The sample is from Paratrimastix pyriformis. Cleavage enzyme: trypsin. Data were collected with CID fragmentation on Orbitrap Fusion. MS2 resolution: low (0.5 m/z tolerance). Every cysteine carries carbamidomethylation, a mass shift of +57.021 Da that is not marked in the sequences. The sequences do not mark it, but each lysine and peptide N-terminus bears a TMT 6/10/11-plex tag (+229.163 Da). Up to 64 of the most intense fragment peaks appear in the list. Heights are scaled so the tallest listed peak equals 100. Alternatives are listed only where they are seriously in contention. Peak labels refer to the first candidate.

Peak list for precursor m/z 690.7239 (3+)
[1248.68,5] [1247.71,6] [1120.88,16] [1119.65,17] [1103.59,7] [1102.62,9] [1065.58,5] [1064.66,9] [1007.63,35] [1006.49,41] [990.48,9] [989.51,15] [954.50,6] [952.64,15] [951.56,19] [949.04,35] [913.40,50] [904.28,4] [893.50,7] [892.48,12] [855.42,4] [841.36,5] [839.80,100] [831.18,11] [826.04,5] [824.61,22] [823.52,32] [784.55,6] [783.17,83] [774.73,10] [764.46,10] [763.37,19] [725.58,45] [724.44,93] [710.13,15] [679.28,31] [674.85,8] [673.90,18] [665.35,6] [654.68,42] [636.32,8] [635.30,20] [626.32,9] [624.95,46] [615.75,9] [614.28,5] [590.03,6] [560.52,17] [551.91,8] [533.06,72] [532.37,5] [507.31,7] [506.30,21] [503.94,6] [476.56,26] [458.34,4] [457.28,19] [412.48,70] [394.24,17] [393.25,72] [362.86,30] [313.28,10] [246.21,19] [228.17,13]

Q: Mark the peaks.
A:
m/z 246.21: y2
m/z 393.25: y3
m/z 506.30: y4
m/z 635.30: y5
m/z 763.37: y6
m/z 892.48: y7
m/z 1006.49: y8
m/z 503.94: y8^2
m/z 1119.65: y9
m/z 560.52: y9^2
m/z 1247.71: y10
m/z 673.90: y11^2
m/z 457.28: b2
m/z 313.28: b4^2
m/z 724.44: b5
m/z 362.86: b5^2
m/z 823.52: b6
m/z 412.48: b6^2
m/z 951.56: b7
m/z 1064.66: b8
m/z 533.06: b8^2
m/z 590.03: b9^2
m/z 654.68: b10^2
m/z 783.17: b12^2
m/z 839.80: b13^2
m/z 913.40: b14^2
m/z 228.17: y2-H2O
m/z 855.42: y15-H2O^2
m/z 394.24: y3 M+1
m/z 458.34: b2 M+1
m/z 507.31: y4 M+1
m/z 636.32: y5 M+1
m/z 725.58: b5 M+1
m/z 764.46: y6 M+1
m/z 893.50: y7 M+1
m/z 952.64: b7 M+1
m/z 1065.58: b8 M+1
m/z 1248.68: y10 M+1

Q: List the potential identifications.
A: INPAVVQLNEQEIFAR, 0.99